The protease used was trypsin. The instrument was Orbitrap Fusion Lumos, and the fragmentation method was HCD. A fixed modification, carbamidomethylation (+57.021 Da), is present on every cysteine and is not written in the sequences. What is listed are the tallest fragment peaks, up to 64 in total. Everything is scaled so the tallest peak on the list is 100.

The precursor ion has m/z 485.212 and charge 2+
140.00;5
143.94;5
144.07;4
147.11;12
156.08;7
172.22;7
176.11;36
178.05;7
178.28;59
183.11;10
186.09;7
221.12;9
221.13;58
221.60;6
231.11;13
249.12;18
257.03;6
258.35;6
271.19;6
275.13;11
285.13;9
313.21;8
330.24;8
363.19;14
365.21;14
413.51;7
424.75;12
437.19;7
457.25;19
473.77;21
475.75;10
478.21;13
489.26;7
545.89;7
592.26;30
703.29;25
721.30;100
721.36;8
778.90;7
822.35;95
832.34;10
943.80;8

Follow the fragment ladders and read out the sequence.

From precursor m/z 485.212 and charge 2+, the neutral mass comes to 968.409 Da.

y ions read from the C-terminal end; the starting point is water plus a proton (19.018):
y1 147.11: +128.09 = K
y3 363.19: +216.08 = possibly D + T, or E + S (order not shown)
y4 478.21: +115.02 = D
y5 592.26: +114.05 = N
y6 721.30: +129.04 = E
y7 822.35: +101.05 = T
From: last y ion; to: whole peptide (MH+); difference: 147.07 = F

Result: FTEND{216.08}K, incomplete where a mass is shown.

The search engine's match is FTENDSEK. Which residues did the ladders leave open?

216.08 Da is SE, whose residues add up to 216.075.
Whole peptide: calculated 968.409 Da, measured 968.409.

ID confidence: 0.99
Peak identities: 147.11 = y1 | 221.13 = a2 | 231.11 = b2-H2O | 249.12 = b2 | 363.19 = y3 | 478.21 = y4 | 592.26 = y5 | 703.29 = y6-H2O | 721.30 = y6 | 822.35 = y7